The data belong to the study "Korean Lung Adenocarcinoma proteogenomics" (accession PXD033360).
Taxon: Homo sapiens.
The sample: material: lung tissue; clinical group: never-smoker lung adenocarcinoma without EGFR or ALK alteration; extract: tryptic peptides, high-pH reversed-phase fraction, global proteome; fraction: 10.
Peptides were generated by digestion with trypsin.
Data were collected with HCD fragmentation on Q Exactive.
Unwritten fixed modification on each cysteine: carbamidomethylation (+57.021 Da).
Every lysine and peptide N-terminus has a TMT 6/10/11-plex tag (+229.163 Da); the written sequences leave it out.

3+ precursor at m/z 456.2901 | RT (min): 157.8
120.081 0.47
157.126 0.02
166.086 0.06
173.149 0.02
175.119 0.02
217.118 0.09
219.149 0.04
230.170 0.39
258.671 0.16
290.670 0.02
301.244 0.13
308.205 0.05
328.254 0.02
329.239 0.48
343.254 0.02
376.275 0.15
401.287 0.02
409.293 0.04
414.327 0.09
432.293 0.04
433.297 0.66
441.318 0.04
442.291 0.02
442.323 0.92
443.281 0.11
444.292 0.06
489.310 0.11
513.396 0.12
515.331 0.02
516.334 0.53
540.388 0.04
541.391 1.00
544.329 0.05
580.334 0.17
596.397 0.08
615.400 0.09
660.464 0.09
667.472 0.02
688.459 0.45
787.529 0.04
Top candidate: VLVFVM(+15.99)GK, 0.99
Monoisotopic mass: 1365.8460 Da; Precursor error: +1.8 ppm; Explained intensity: 86%; Backbone bonds with an ion: 7 of 7; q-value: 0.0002; From protein: Profilin-2 (PFN2, P35080); Residues: 109-116; Species: Homo sapiens; Residues the ladder does not order: none
Peaks accounted for: imm. F = 120.08, intact tag = 230.17, y3-64(2+) = 258.67, y3(2+) = 290.67, a1 = 301.24, b1 = 329.24, y1 = 376.28, a2 = 414.33, y2 = 433.30, b2 = 442.32, a3 = 513.40, y3-64 = 516.33, b3 = 541.39, y3 = 580.33, y4-64 = 615.40, a4 = 660.46, b4 = 688.46, b5 = 787.53